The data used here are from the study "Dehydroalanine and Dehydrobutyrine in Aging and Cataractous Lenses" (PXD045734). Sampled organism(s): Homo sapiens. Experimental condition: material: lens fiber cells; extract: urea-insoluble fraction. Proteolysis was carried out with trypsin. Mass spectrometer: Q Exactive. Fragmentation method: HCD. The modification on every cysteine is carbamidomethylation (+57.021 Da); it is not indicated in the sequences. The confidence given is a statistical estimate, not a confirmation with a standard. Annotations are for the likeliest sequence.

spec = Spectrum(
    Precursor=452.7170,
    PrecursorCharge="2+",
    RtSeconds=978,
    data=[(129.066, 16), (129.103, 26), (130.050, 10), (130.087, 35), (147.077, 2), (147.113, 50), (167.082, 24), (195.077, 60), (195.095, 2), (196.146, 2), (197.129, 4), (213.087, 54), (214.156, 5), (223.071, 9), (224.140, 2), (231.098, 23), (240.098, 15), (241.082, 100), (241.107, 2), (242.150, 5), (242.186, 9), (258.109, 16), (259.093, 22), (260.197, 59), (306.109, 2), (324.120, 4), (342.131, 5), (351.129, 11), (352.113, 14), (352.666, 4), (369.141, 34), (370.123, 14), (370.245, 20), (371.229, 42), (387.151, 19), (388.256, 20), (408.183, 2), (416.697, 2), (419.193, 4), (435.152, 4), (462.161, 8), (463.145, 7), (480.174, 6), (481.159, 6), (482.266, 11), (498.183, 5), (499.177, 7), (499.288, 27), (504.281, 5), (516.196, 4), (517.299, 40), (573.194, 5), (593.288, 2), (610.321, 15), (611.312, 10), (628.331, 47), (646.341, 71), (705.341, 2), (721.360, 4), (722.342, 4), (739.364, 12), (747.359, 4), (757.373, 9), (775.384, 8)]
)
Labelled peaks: 129.103 is y1-H2O, 130.087 is y1-NH3, 147.113 is y1, 214.156 is internal QL-CO, 231.098 is a2, 240.098 is internal EQ-H2O, 241.082 is b2-H2O, 242.150 is internal QL, 242.186 is y2-H2O, 258.109 is internal EQ, 259.093 is b2, 260.197 is y2, 369.141 is internal EEQ-H2O, 370.123 is b3-H2O, 370.245 is y3-H2O, 371.229 is y3-NH3, 387.151 is internal EEQ, 388.256 is y3, 499.288 is y4-H2O, 516.196 is internal EEEQ, 517.299 is y4, 628.331 is y5-H2O, 646.341 is y5, 757.373 is y6-H2O, 775.384 is y6
Peptide candidates:
#1 EEEEQLK	0.99
Calculated mass: 903.4185 Da; Backbone bonds with an ion: 6 of 6; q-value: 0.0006; Residues whose order the peaks leave open: none